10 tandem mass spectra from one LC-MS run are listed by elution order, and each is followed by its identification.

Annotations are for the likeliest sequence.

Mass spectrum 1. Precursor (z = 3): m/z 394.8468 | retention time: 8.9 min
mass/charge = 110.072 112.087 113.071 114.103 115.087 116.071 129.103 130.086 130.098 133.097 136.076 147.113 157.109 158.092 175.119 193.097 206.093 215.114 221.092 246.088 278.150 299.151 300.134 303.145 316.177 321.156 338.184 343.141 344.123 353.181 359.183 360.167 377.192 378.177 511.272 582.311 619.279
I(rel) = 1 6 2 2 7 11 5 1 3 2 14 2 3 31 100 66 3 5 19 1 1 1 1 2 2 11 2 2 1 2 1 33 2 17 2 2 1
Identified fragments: 175.119 is y1, 158.092 is a3, 112.087 is Imm-R-NH3, 157.109 is y1-H2O, 511.272 is y4, 582.311 is y5, 110.072 is Imm-H, 344.123 is GGDN internal
Ranked matches:
- AGGDNDAAAQHR (confidence 90%)
Theoretical neutral mass: 1181.5174 Da
Precursor error: +1.0 ppm
Bond coverage: 3 of 11
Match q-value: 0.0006

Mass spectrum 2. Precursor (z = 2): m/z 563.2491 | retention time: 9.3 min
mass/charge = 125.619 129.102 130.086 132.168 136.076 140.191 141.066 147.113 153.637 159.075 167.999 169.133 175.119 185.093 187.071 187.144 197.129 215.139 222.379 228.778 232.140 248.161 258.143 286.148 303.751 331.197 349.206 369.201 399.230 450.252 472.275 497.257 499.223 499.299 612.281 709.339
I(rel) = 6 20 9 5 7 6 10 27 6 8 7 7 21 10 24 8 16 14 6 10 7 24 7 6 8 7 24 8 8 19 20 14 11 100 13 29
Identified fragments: 709.339 is y6, 187.071 is b2, 175.119 is y1, 497.257 is y4, 612.281 is y5, 159.075 is a2, 369.201 is y3, 232.140 is y2
Ranked matches:
- ADETPDQHGR (confidence 99%)
Theoretical neutral mass: 1124.4847 Da
Precursor error: -0.9 ppm
Bond coverage: 7 of 9
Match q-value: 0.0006

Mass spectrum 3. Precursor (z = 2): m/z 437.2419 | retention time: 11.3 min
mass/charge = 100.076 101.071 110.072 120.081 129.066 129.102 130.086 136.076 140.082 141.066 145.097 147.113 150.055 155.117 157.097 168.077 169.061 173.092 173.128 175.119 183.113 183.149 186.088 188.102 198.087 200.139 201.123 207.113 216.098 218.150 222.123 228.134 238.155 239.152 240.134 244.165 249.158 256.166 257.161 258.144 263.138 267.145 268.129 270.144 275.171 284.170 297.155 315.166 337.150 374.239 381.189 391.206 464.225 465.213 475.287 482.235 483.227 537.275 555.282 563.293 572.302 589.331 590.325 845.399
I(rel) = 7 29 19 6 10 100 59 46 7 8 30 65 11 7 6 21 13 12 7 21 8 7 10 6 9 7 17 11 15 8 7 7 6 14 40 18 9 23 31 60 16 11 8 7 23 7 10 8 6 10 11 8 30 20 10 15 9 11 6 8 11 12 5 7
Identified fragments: 129.102 is y1-H2O, 147.113 is y1, 258.144 is y2-NH3, 130.086 is y1-NH3, 257.161 is a3, 101.071 is a1, 275.171 is y2, 168.077 is b2-H2O, 482.235 is b5-H2O, 169.061 is b2-NH3, 589.331 is y5, 381.189 is b4-H2O, 572.302 is y5-NH3, 267.145 is b3-H2O, 374.239 is y3, 297.155 is VNT-H2O internal, 475.287 is y4, 186.088 is b2, 268.129 is b3-NH3, 315.166 is VNT internal
Ranked matches:
- QGVNTVQK (confidence 99%)
Theoretical neutral mass: 872.4716 Da
Precursor error: -2.7 ppm
Bond coverage: 6 of 7
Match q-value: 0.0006

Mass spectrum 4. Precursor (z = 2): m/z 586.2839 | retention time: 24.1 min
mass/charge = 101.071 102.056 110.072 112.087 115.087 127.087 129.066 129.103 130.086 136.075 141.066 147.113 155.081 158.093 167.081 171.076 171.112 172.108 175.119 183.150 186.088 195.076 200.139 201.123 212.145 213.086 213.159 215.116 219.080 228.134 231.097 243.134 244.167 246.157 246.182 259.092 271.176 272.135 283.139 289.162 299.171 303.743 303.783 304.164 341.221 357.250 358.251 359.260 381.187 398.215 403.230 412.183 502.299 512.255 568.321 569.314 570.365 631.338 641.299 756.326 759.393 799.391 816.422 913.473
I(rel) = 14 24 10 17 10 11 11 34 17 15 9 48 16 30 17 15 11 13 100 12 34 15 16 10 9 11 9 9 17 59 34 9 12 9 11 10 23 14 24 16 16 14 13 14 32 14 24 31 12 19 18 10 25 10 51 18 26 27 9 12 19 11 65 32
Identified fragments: 175.119 is y1, 816.422 is y7, 231.097 is a2, 913.473 is y8, 158.093 is y1-NH3, 631.338 is y5, 502.299 is y4, 102.056 is a1, 283.139 is PGQ internal, 759.393 is y6, 403.230 is y3, 112.087 is Imm-R-NH3, 101.071 is Imm-Q, 304.164 is y2, 799.391 is y7-NH3, 412.183 is EPGQ internal, 259.092 is b2
Ranked matches:
- EEPGQEVVER (confidence 99%)
Theoretical neutral mass: 1170.5517 Da
Precursor error: +1.3 ppm
Bond coverage: 8 of 9
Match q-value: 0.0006

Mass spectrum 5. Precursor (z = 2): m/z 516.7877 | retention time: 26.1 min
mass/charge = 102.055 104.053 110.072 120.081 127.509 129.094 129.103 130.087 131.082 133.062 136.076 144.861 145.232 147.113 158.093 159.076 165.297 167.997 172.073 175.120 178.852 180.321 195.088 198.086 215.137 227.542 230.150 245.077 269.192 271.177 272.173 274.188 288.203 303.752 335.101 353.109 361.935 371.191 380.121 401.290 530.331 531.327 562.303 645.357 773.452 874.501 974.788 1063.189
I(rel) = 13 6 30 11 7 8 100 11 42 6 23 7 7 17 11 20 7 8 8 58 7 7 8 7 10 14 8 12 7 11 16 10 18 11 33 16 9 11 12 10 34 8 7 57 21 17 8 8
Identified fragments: 175.120 is y1, 645.357 is y5, 131.082 is a2, 530.331 is y4, 773.452 is y6, 159.076 is b2, 288.203 is y2, 874.501 is y7, 102.055 is Imm-E, 271.177 is y2-NH3, 158.093 is y1-NH3, 371.191 is b4-NH3, 401.290 is y3
Ranked matches:
- SATKDEILR (confidence 99%)
Theoretical neutral mass: 1031.5611 Da
Precursor error: -0.3 ppm
Bond coverage: 7 of 8
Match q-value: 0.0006

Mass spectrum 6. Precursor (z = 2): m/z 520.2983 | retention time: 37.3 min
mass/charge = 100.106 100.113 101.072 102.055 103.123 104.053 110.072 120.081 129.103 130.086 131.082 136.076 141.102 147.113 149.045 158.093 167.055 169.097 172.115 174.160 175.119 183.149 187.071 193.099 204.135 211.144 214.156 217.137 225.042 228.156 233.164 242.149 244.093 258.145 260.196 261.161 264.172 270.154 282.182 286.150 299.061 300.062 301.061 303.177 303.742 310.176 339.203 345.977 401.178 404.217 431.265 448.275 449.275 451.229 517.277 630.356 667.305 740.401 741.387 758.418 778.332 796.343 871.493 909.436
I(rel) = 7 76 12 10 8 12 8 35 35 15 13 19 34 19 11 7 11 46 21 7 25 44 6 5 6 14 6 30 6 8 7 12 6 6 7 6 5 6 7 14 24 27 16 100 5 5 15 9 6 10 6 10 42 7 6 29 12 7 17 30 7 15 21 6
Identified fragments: 303.177 is y2, 169.097 is b2, 141.102 is a2, 758.418 is y6, 630.356 is y5, 175.119 is y1, 871.493 is y7, 741.387 is y6-NH3, 339.203 is PIQ internal, 286.150 is y2-NH3, 101.072 is Imm-Q, 740.401 is y6-H2O, 158.093 is y1-NH3, 282.182 is b3, 401.178 is y3-NH3, 517.277 is y4, 264.172 is b3-H2O
Ranked matches:
- APIQLVDQR (confidence 99%)
Theoretical neutral mass: 1038.5822 Da
Precursor error: -0.1 ppm
Bond coverage: 6 of 8
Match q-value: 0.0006

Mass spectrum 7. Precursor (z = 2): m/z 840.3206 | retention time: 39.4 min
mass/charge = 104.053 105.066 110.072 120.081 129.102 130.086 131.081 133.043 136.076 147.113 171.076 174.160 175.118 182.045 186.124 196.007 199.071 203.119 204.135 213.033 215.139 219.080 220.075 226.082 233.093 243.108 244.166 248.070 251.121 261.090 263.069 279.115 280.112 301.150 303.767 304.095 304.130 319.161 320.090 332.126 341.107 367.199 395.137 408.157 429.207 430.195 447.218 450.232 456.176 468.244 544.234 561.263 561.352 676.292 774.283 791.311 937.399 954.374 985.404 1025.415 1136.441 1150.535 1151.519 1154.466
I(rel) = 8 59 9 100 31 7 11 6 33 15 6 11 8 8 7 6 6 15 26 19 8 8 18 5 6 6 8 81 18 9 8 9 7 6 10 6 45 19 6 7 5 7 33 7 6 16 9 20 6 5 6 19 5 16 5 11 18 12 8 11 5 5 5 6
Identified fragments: 120.081 is Imm-F, 248.070 is b2, 136.076 is Imm-Y, 395.137 is b3, 129.102 is y1-H2O, 204.135 is y2, 561.263 is y5, 319.161 is y3, 220.075 is a2, 251.121 is FM-CO internal, 676.292 is y6, 430.195 is y4-NH3, 147.113 is y1, 954.374 is y8, 791.311 is y7, 1025.415 is y9, 447.218 is y4, 279.115 is FM internal, 261.090 is ME internal, 104.053 is Imm-M, 186.124 is y2-H2O, 332.126 is MEA internal, 130.086 is y1-NH3, 408.157 is FME internal, 243.108 is NQ internal, 133.043 is Imm-C(cam), 429.207 is y4-H2O, 544.234 is y5-NH3, 233.093 is ME-CO internal, 301.150 is y3-H2O, 1154.466 is y10, 1136.441 is y10-H2O, 774.283 is y7-NH3
Ranked matches:
- SC[+57.0215]FMEAYDDNQDGK (confidence 99%)
Theoretical neutral mass: 1678.6239 Da
Precursor error: +1.6 ppm
Bond coverage: 12 of 13
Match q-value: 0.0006

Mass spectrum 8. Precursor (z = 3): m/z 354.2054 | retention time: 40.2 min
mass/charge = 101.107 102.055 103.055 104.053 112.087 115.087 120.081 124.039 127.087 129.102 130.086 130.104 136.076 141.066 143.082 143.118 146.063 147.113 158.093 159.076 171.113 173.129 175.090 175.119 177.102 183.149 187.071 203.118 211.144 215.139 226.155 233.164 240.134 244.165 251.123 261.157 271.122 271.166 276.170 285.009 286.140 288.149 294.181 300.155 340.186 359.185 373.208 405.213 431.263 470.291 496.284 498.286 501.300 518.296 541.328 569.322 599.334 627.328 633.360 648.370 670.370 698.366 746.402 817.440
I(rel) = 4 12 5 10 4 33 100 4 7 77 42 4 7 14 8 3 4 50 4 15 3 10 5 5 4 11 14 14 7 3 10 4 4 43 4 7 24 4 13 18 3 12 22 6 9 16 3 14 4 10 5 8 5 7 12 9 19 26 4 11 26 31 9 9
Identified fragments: 120.081 is Imm-F, 129.102 is y1-H2O, 147.113 is y1, 244.165 is y2, 130.086 is y1-NH3, 405.213 is FKE internal, 102.055 is Imm-E, 648.370 is y5, 226.155 is y2-H2O, 817.440 is b7, 518.296 is EIFK internal, 300.155 is b3, 501.300 is y4, 101.107 is Imm-K, 130.104 is y1-H2O iso1, 143.118 is a2, 171.113 is b2, 373.208 is y3
Ranked matches:
- IGEIFKEPK (confidence 99%)
Theoretical neutral mass: 1059.5964 Da
Precursor error: -2.0 ppm
Bond coverage: 7 of 8
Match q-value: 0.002

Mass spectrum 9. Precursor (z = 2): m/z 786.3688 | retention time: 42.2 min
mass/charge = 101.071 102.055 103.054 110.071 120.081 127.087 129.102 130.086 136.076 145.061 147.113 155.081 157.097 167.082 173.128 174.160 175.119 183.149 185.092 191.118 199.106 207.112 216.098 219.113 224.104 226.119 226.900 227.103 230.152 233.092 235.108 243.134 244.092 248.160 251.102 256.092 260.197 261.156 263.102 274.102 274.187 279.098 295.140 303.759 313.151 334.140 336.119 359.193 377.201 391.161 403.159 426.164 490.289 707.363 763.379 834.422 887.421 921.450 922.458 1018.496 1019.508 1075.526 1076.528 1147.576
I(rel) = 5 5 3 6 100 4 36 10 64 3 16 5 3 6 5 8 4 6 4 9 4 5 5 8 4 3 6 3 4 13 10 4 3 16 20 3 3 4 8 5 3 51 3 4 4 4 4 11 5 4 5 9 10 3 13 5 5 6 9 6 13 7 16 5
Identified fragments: 120.081 is Imm-F, 136.076 is Imm-Y, 279.098 is b2, 129.102 is y1-H2O, 251.102 is a2, 147.113 is y1, 248.160 is y2, 763.379 is y7, 359.193 is y3-H2O, 490.289 is y4, 235.108 is DF-CO internal, 130.086 is y1-NH3, 426.164 is b3, 191.118 is FA-CO internal, 263.102 is DF internal, 219.113 is FA internal, 1075.526 is y11, 167.082 is PS-H2O internal, 1018.496 is y10, 921.450 is y9, 155.081 is GP internal, 834.422 is y8, 216.098 is SAG internal, 274.102 is GSE internal, 102.055 is Imm-E, 377.201 is y3, 313.151 is AGPS internal, 243.134 is EL internal, 127.087 is GP-CO internal, 185.092 is PS internal, 391.161 is DFAG internal, 230.152 is y2-H2O, 334.140 is DFA internal, 256.092 is GSE-H2O internal, 226.119 is AGP internal, 157.097 is PS-CO internal, 145.061 is GS internal
Ranked matches:
- YDFAGPSAGSELETK (confidence 99%)
Theoretical neutral mass: 1570.7151 Da
Precursor error: +5.0 ppm
Bond coverage: 11 of 14
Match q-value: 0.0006

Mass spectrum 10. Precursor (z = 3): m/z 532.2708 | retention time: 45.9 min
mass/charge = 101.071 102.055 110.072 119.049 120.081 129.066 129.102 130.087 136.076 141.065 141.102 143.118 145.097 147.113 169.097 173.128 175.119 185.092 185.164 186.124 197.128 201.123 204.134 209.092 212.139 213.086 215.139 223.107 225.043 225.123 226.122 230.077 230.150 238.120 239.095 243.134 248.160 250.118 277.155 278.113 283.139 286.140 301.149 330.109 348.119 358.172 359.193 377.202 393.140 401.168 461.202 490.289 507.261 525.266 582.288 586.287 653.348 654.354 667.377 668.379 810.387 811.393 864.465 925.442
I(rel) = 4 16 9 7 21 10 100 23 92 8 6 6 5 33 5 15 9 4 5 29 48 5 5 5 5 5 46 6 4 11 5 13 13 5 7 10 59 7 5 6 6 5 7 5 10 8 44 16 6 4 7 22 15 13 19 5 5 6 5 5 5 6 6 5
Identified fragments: 129.102 is y1-H2O, 136.076 is Imm-Y, 248.160 is y2, 215.139 is a2, 359.193 is y3-H2O, 147.113 is y1, 186.124 is GK internal, 130.087 is y1-NH3, 490.289 is y4, 582.288 is b6-H2O, 377.202 is y3, 102.055 is a1, 525.266 is b5-H2O, 230.150 is y2-H2O, 230.077 is DN internal, 225.123 is b2-H2O, 243.134 is b2, 358.172 is GKDG internal, 250.118 is NY-CO internal, 301.149 is GKD internal, 393.140 is DNY internal, 278.113 is NY internal, 653.348 is y5, 277.155 is YL internal, 286.140 is DGL internal, 401.168 is DGLD internal
Ranked matches:
- ELGKDGLDNYLETK (confidence 90%)
Theoretical neutral mass: 1593.7886 Da
Precursor error: +1.2 ppm
Bond coverage: 6 of 13
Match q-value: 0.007

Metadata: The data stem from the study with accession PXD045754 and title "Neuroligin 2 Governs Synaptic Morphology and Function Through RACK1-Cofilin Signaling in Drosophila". Organism: Drosophila melanogaster. Experimental condition: extract: affinity pull-down. The peptides come from proteins digested with trypsin. Peptides were fragmented with HCD and the spectra were recorded on Q Exactive.